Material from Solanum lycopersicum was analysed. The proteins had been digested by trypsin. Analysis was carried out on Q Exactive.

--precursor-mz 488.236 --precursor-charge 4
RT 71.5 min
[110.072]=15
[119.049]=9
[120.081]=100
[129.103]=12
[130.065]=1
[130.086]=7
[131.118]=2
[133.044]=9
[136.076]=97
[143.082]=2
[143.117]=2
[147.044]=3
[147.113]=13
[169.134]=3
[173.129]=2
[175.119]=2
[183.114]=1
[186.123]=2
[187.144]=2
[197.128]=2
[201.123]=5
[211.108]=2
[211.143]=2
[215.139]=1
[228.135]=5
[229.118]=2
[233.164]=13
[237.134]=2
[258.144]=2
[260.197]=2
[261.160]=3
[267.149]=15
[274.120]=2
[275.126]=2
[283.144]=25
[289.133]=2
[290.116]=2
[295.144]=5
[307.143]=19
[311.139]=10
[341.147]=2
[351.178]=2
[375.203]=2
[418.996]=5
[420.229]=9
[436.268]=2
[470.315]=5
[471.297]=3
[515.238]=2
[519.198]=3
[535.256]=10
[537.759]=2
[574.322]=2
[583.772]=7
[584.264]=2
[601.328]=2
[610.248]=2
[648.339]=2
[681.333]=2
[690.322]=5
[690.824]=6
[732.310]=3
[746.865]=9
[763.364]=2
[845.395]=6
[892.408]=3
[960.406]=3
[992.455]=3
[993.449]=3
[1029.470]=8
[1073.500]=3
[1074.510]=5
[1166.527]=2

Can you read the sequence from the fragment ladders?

For precursor m/z 488.236 and charge 4+: neutral mass 1948.915 Da.

y ions: C-terminus first, starting mass water plus a proton (19.018):
y1 147.113: +128.095 = K
y2 307.143: +160.030 = C(+57.02)
y3 420.229: +113.086 = L/I
y4 535.256: +115.027 = D
y5 648.339: +113.083 = L/I
y6 763.364: +115.025 = D
y7 892.408: +129.044 = E
y8 1029.470: +137.062 = H
y9 1166.527: +137.057 = H
Gap between the last y ion and the whole peptide (MH+): 783.40 = a gap, left open

Result: (783.40 Da)HHEDLDLC[+57.0215]K, incomplete where a mass is shown. L = Leu or Ile.

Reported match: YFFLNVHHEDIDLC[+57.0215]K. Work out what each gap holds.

783.40 = YFFLNV (calculated 783.396)
Total: 1948.914 Da calculated, 1948.915 Da from the precursor.

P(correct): 99%
Annotation:
147.113: y1
307.143: y2
420.229: y3
535.256: y4
648.339: y5
763.364: y6
892.408: y7
1029.470: y8
515.238: y8^2
1166.527: y9
583.772: y9^2
690.322: y11^2
746.865: y12^2
311.139: b2
129.103: y1-H2O
130.086: y1-NH3
289.133: y2-H2O
290.116: y2-NH3
283.144: a2
201.123: internal DI-CO
228.135: internal LN
229.118: internal DI
233.164: internal FL-CO
237.134: internal VH
261.160: internal FL
267.149: internal FF-CO
274.120: internal LC[+57.0215]
275.126: internal HH
295.144: internal FF
351.178: internal NVH
375.203: internal FLN
519.198: internal HHED
110.072: imm H
120.081: imm F
133.044: imm C(cam)
136.076: imm Y
690.824: y11^2 13C